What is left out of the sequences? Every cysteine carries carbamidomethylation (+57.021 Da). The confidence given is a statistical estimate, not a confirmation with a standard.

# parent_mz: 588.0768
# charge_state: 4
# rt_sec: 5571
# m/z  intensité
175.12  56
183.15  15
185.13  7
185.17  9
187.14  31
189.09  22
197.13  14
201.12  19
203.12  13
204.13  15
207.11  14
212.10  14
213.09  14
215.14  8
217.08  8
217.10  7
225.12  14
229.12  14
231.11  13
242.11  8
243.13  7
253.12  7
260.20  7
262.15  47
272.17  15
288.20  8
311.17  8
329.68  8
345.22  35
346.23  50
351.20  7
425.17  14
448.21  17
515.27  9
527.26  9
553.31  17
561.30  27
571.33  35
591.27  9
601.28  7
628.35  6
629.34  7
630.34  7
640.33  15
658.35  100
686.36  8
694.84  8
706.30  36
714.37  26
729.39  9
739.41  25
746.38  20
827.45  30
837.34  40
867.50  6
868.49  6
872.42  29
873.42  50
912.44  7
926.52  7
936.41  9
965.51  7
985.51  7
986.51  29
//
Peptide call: REPGSIVKPNVLTASAAPLADSR
Certainty: fairly confident, 90%
Modifications: none
Elemental formula: C101H173N31O33
Calculated mass: 2348.2812 Da
Bonds covered: 10 of 22
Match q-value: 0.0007
From protein: Protein phosphatase 1 regulatory subunit 12C (Ppp1r12c, Q3UMT1)
Taxon: Mus musculus
Labelled peaks:
- y1 +R, 175.12
- y2 +S, 262.15
- y4 +AD, 448.21
- y5 +L, 561.30
- y6 +P, 658.35
- y6^2+, 329.68
- y7 +A, 729.39
- b5, 527.26
- b6 +I, 640.33
- b7 +V, 739.41
- b8 +K, 867.50
- b4-17^2+, 212.10
- internal-PGS, 242.11
- internal-PNV, 311.17
Looks chimeric with: KLEDDILVMDDQNSK [z=3] - y5 591.27, b5 601.28, y6 706.30, b7 827.45, y7 837.34, b8 926.52, y8 936.41

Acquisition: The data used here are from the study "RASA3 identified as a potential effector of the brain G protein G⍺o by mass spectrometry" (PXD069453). Sample origin: Mus musculus. Proteins were proteolysed with trypsin. Which instrument? Q Exactive Plus.